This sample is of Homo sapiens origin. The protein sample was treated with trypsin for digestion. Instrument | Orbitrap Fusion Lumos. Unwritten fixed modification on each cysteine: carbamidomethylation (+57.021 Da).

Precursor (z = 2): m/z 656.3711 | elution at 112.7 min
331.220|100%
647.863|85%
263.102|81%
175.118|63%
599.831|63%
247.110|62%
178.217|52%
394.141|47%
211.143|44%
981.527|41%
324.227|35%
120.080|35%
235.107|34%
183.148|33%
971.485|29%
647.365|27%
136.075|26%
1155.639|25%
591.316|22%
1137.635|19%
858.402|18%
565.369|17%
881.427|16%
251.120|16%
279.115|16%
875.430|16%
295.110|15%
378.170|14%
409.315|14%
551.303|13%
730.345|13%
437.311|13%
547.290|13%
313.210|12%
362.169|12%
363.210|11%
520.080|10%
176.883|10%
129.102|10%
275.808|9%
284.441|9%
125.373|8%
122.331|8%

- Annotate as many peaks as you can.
  175.118 (y1), 183.148 (a2), 211.143 (b2), 313.210 (y2-H2O), 324.227 (b3), 331.220 (y2), 409.315 (a4), 437.311 (b4), 547.290 (y4), 551.303 (y9²⁺), 565.369 (b5), 591.316 (y10-NH3²⁺), 599.831 (y10²⁺), 647.365 (precursor-H2O²⁺), 647.863 (precursor-NH3²⁺), 730.345 (y6-NH3), 858.402 (y7-NH3), 875.430 (y7), 971.485 (y8-NH3), 981.527 (b9), 1137.635 (b10)

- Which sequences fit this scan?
  LPLLQAETDRR
Confidence: very high, 99%